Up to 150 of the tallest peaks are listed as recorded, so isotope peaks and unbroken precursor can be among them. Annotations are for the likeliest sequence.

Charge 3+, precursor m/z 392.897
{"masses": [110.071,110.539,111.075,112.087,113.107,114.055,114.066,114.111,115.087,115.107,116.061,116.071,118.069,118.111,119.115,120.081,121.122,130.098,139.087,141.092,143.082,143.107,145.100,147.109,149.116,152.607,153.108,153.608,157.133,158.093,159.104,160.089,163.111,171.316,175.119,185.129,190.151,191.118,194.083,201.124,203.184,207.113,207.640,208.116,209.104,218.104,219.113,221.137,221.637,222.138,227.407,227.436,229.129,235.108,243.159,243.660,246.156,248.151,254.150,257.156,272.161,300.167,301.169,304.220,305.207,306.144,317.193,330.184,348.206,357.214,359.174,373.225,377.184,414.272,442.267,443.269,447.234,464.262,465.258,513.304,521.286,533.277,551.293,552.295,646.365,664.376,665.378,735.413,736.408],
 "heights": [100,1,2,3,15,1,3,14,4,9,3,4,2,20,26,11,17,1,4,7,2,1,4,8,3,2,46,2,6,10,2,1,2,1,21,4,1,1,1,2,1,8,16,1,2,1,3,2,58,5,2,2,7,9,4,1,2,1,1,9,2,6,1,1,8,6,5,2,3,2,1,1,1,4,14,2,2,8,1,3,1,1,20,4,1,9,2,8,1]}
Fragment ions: y1 +R 175.119, y2 +A 246.156, y3 +A 317.193, y4 +F 464.262, y5 +S 551.293, y6 +L 664.376, y7 +A 735.413, b1 +(+304.21)-H 442.267, b1^2 221.637, b2 +A 513.304, b2^2 257.156, b4^2 +LS 357.214, y1-NH3 158.093, y2-NH3 229.129, y3-NH3 300.167, y4-NH3 447.234, y5-H2O 533.277, y6-H2O 646.365, b2-H2O^2 248.151, b4-H2O^2 348.206, a1 414.272, internal AA-CO 115.087, internal AA 143.082, internal AL-CO 157.133, internal AL 185.129, internal FA-CO 191.118, internal LS 201.124, internal SF-CO 207.113, internal FA 219.113, internal SF 235.108, internal ALS-H2O 254.150, internal ALS 272.161, internal SFA 306.144, internal SFAA 377.184, imm. H 110.071, imm. R-NH3 112.087, reporter ion 113.107, reporter ion 114.111, reporter ion 115.107, reporter ion 118.111, reporter ion 119.115, reporter ion 121.122, imm. H+i 111.075, internal SF-CO+i 208.116, b1^2+i 222.138, y3-NH3+i 301.169, b1+i 443.269, y5+i 552.295, y6+i 665.378
Candidate: (+304.21)-HALSFAAR (prob. 0.99)
Modifications: an iTRAQ 8-plex tag on the N-terminus
Monoisotopic mass: 1175.6718 Da
Backbone bonds with an ion: 7 of 7
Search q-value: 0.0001
Order not shown by the fragments: none

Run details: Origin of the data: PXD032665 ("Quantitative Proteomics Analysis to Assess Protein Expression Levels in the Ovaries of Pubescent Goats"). The sample under study is from Capra hircus. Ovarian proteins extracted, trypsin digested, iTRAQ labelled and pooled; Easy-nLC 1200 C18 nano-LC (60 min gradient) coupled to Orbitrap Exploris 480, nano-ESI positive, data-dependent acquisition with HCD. Recorded for this sample: strain: Anhui white goat; material: ovary; itraq mix: prepubertal and pubertal ovaries. Digested with trypsin.